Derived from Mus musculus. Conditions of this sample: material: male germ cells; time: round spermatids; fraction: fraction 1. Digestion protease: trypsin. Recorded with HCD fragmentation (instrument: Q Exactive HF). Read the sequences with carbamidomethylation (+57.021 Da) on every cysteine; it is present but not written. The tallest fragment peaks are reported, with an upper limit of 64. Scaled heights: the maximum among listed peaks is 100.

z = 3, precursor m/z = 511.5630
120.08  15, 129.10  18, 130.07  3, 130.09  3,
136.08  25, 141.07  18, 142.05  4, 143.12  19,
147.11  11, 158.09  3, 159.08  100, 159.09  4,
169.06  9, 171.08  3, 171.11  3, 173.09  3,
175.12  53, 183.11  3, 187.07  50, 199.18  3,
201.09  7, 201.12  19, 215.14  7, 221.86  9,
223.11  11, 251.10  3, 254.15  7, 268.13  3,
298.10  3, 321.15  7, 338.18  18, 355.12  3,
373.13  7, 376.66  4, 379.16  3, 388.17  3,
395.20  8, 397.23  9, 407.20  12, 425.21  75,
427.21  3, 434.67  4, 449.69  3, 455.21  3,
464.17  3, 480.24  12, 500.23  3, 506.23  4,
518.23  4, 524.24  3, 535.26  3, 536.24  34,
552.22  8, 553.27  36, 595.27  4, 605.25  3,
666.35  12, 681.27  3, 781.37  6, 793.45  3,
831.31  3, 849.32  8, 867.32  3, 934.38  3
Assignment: DAEGILEDLQSYR + an aluminium ion in place of three protons (+23.958 Da) (site open)
Reliability: 90%
Alternative assignments: none
Source protein: CYFIP-related Rac1 interactor B (Cyrib, Q921M7)
Location: 45-57
Taxon: Mus musculus
Observed mass: 1531.667 Da
Ion assignments: {"159.08": "a2", "425.21": "y3", "175.12": "y1", "187.07": "b2", "553.27": "y4", "536.24": "y4-NH3", "136.08": "imm(Y)", "143.12": "int(GI-CO)", "338.18": "y2", "666.35": "y5", "407.20": "y3-H2O", "223.11": "int(SY-CO)", "169.06": "b2-H2O", "849.32": "b8-H2O", "321.15": "y2-NH3", "373.13": "b4", "201.09": "int(AE)", "781.37": "y6", "535.26": "y4-H2O", "158.09": "y1-NH3", "934.38": "y7", "524.24": "y8²⁺", "173.09": "int(AE-CO)", "268.13": "y4-H2O²⁺", "355.12": "b4-H2O", "867.32": "b8", "171.11": "int(GI)", "251.10": "int(SY)", "379.16": "int(QSY)", "298.10": "b3-H2O"}